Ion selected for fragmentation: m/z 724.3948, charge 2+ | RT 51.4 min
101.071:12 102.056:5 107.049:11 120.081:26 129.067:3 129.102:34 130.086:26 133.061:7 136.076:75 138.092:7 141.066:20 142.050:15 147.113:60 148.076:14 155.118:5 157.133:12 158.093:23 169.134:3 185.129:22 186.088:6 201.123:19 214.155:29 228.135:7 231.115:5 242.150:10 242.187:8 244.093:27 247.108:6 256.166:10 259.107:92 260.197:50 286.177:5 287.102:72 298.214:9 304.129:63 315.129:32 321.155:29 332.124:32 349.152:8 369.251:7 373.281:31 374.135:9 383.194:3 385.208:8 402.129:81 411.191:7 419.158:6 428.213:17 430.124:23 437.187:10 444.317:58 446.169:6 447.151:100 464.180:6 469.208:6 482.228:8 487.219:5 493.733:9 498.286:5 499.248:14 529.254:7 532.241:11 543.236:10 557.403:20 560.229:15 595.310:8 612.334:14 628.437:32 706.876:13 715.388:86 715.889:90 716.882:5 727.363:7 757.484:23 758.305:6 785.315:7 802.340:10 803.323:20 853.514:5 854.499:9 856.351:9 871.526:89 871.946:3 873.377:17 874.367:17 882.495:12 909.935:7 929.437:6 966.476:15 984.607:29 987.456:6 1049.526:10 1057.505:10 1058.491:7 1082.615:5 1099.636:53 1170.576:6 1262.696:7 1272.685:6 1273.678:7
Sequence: [+57.0215]-QYDINEAIALLK
Match probability: 0.25
Other candidates: another sequence or form - 0.75
Precursor neutral mass: 1446.775 Da
Interpreted peaks: {"y1": 147.113, "y2": 260.197, "y3": 373.281, "y4": 444.317, "y5": 557.403, "y6": 628.437, "y7": 757.484, "y8": 871.526, "y9": 984.607, "y10": 1099.636, "y11": 1262.696, "b1": 186.088, "b2": 349.152, "b3": 464.180, "y1-H2O": 129.102, "y1-NH3": 130.086, "y2-H2O": 242.187, "y8-H2O": 853.514, "y8-NH3": 854.499, "y10-NH3": 1082.615, "b2-NH3": 332.124, "b3-H2O": 446.169, "b3-NH3": 447.151, "b4-NH3": 560.229, "b6-H2O": 802.340, "b6-NH3": 803.323, "b7-H2O": 873.377, "b7-NH3": 874.367, "b8-NH3": 987.456, "b9-H2O": 1057.505, "b9-NH3": 1058.491, "b10-H2O": 1170.576, "a1": 158.093, "a2": 321.155, "p-H2O++": 715.388, "p-NH3++": 715.889, "int AI-CO": 157.133, "int AI": 185.129, "int IN": 228.135, "int NE": 244.093, "int AIA": 256.166, "int IAL": 298.214, "int NEA": 315.129, "int AIAL": 369.251, "int EAIA": 385.208, "int INEA": 428.213, "imm Q": 101.071, "imm E": 102.056, "imm Y": 136.076}

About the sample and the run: Experimental condition: method: data-dependent acquisition. Digestion of the proteins employed trypsin. Note that fragmentation was by HCD.